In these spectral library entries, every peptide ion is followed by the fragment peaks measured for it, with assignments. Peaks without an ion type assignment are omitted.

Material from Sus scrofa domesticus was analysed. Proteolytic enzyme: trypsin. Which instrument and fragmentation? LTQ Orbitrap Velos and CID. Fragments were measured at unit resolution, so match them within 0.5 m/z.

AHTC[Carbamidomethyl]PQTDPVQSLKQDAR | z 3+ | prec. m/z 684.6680
246.22: 100 [y2]
442.27: 26 [a4]
470.19: 24 [b4]
504.71: 10 [b9++]
571.33: 61 [y10++]
617.48: 12 [y5]
618.45: 19 [b11++]
791.91: 49 [y14++]
817.47: 28 [y7]
872.03: 68 [y15++]
903.79: 64 [b16++]
911.43: 51 [b8]
922.68: 94 [y16++]
1141.78: 39 [y10]
Estimated probability: 99%

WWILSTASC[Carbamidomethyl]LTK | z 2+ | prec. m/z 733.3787
345.21: 13 [a2]
373.19: 83 [b2]
374.10: 14 [b2 iso1]
458.39: 7 [a3]
486.26: 47 [b3]
521.20: 13 [y4]
571.35: 12 [a4]
608.45: 15 [y5]
679.36: 10 [y6]
686.34: 7 [b5]
780.50: 43 [y7]
781.43: 13 [y7 iso1]
849.50: 8 [y8-H2O]
867.47: 96 [y8]
868.64: 51 [y8 iso1]
980.55: 97 [y9]
981.67: 31 [y9 iso1]
1093.70: 100 [y10]
1200.63: 9 [b10-H2O]
Estimated probability: 99%

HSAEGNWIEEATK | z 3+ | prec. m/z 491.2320
159.10: 17 [imm. W]
197.23: 6 [a2]
345.90: 17 [y6++]
382.87: 23 [b7-H2O++]
391.79: 53 [b7++]
448.15: 29 [y4 or b8++]
577.34: 100 [y5]
578.34: 29 [y5 iso1]
596.26: 27 [b6]
597.26: 5 [b6 iso1]
663.58: 11 [b12++]
690.45: 58 [y6]
691.50: 15 [y6 iso1]
782.45: 34 [b7]
783.57: 8 [b7 iso1]
Estimated probability: 99%

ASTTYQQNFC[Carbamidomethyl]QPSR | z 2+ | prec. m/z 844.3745
343.25: 7 [b4-H2O]
359.23: 100 [y3]
360.24: 15 [y3 iso1]
470.30: 9 [y4-NH3]
487.27: 51 [y4]
488.15: 16 [y4 iso1]
506.26: 8 [b5-H2O]
582.91: 13 [y9++]
647.27: 87 [y5]
648.35: 10 [y5 iso1]
652.46: 8 [b6]
794.45: 58 [y6]
795.53: 25 [y6 iso1]
876.55: 8 [b8-H2O]
877.50: 11 [b8-NH3]
908.55: 76 [y7]
909.42: 27 [y7 iso1]
1019.46: 9 [y8-NH3]
1024.51: 14 [b9-NH3]
1036.57: 73 [y8]
1037.62: 22 [y8 iso1]
1041.54: 17 [b9]
1042.61: 11 [b9 iso1]
1147.62: 12 [y9-NH3]
1164.55: 84 [y9]
1165.58: 49 [y9 iso1]
1183.64: 9 [b10-H2O]
1312.69: 11 [b11-NH3]
1327.56: 10 [y10]
1328.72: 9 [y10 iso1]
1329.65: 32 [b11]
1330.66: 21 [b11 iso1]
1428.74: 7 [y11]
1513.64: 10 [b13]
Estimated probability: 99%

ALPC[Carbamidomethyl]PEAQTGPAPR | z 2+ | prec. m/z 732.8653
272.27: 1 [y2]
497.38: 3 [y5]
598.42: 2 [y6]
640.94: 100 [y12++]
697.73: 3 [y13++]
1023.59: 18 [y10]
1024.62: 6 [y10 iso1]
Estimated probability: 99%